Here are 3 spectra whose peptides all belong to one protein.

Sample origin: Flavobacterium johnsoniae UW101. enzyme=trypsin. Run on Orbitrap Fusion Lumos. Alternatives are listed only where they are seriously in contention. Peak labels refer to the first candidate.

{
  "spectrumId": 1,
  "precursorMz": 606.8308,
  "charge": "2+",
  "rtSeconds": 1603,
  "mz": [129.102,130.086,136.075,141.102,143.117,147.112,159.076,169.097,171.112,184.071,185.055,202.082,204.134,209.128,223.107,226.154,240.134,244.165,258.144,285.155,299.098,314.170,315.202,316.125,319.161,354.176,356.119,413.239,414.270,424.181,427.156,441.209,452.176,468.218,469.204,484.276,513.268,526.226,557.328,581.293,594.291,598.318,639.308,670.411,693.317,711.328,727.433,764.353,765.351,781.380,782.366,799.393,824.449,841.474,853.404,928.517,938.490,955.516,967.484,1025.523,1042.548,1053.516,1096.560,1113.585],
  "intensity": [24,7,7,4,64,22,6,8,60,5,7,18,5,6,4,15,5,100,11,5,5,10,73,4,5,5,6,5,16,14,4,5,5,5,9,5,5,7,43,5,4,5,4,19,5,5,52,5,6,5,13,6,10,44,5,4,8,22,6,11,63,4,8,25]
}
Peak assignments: 147.112 is y1 +K | 244.165 is y2 +P | 315.202 is y3 +A | 414.270 is y4 +V | 557.328 is y5 +E(+14.02) | 670.411 is y6 +I | 727.433 is y7 +G | 841.474 is y8 +N | 955.516 is y9 +N | 1042.548 is y10 +S | 1113.585 is y11 +A | 171.112 is b2 +VA | 258.144 is b3 +S | 799.393 is b8 | 129.102 is y1-H2O | 130.086 is y1-NH3 | 226.154 is y2-H2O | 824.449 is y8-NH3 | 938.490 is y9-NH3 | 1025.523 is y10-NH3 | 513.268 is y10-NH3 2+ | 1096.560 is y11-NH3 | 240.134 is b3-H2O | 354.176 is b4-H2O | 468.218 is b5-H2O | 469.204 is b5-NH3 | 526.226 is b6-NH3 | 639.308 is b7-NH3 | 781.380 is b8-H2O | 782.366 is b8-NH3 | 143.117 is a2 | 598.318 is p-NH3 2+ | 141.102 is int(AP-CO) | 159.076 is int(AS) | 169.097 is int(AP) | 184.071 is int(SN-H2O) | 202.082 is int(SN) | 285.155 is int(NGI) | 314.170 is int(GIE(+14.02)) | 316.125 is int(SNN) | 413.239 is int(GIE(+14.02)V)
Top hit: VASNNGIE(+14.02)VAPK [probable, 90%]

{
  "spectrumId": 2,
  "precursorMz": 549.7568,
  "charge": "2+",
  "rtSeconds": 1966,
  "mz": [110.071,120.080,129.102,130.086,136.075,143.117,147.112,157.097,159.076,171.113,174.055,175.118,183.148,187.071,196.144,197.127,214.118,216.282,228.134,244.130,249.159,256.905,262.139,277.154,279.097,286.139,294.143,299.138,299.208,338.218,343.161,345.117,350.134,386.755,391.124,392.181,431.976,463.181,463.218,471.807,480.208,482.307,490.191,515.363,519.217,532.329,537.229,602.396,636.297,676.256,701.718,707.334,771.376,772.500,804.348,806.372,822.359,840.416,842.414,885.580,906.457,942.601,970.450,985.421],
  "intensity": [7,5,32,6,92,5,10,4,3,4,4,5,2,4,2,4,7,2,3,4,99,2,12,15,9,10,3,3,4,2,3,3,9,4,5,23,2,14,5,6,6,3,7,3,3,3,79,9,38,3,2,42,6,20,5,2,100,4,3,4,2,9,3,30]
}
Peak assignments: 147.112 is y1 +K | 262.139 is y2 +D | 480.208 is y3 +W(+31.99) | 537.229 is y4 +G | 636.297 is y5 +V | 707.334 is y6 +A | 822.359 is y7 +D | 985.421 is y8 +Y | 277.154 is b2 +LY | 392.181 is b3 +D | 463.218 is b4 +A | 129.102 is y1-H2O | 130.086 is y1-NH3 | 244.130 is y2-H2O | 463.181 is y3-NH3 | 519.217 is y4-H2O | 804.348 is y7-H2O | 249.159 is a2 | 143.117 is int(AV-CO) | 157.097 is int(VG) | 159.076 is int(DA-CO) | 171.113 is int(AV) | 187.071 is int(DA) | 228.134 is int(AVG) | 279.097 is int(YD) | 286.139 is int(DAV) | 343.161 is int(DAVG) | 350.134 is int(YDA) | 391.124 is int(GW(+31.99)D) | 490.191 is int(VGW(+31.99)D) | 136.075 is Imm-Y
Top hit: LYDAVGW(+31.99)DK [probable, 90%]

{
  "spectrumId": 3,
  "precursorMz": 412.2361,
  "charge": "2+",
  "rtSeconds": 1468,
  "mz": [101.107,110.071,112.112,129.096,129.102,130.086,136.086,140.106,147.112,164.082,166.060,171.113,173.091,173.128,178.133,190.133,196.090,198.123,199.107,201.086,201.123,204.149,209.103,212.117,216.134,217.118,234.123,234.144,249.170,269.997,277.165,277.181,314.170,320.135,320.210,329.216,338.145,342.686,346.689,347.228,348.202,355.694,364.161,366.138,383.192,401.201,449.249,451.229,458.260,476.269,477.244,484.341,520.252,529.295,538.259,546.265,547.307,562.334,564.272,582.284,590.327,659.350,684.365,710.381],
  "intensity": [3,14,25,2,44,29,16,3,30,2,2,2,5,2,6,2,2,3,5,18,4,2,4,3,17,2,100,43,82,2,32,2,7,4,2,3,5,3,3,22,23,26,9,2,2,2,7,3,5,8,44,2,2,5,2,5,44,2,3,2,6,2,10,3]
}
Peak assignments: 147.112 is y1 +K | 234.144 is y2 +S | 347.228 is y3 +L | 476.269 is y4 +E | 547.307 is y5 +A | 684.365 is y6 +H | 342.686 is y6 2+ | 140.106 is b1 +(+26.02)-I | 277.165 is b2 +H | 348.202 is b3 +A | 477.244 is b4 +E | 590.327 is b5 +L | 129.102 is y1-H2O | 130.086 is y1-NH3 | 216.134 is y2-H2O | 217.118 is y2-NH3 | 329.216 is y3-H2O | 458.260 is y4-H2O | 529.295 is y5-H2O | 659.350 is b6-H2O | 112.112 is a1 | 249.170 is a2 | 320.210 is a3 | 449.249 is a4 | 562.334 is a5 | 173.091 is int(AE-CO) | 173.128 is int(LS-CO) | 201.086 is int(AE) | 201.123 is int(LS) | 209.103 is int(HA) | 314.170 is int(AEL) | 320.135 is int(HAE-H2O) | 338.145 is int(HAE) | 401.201 is int(AELS) | 451.229 is int(HAEL) | 101.107 is Imm-K | 110.071 is Imm-H
Top hit: (+26.02)-IHAELSK [probable, 90%]

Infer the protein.
Cytochrome c, class I (Fjoh_1634, A5FJF1).

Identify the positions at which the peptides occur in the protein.
VASNNGIEVAPK (196-207), LYDAVGWDK (325-333), IHAELSK (416-422).

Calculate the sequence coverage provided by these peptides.
The coverage comes to 28 of 444 residues, or 6%.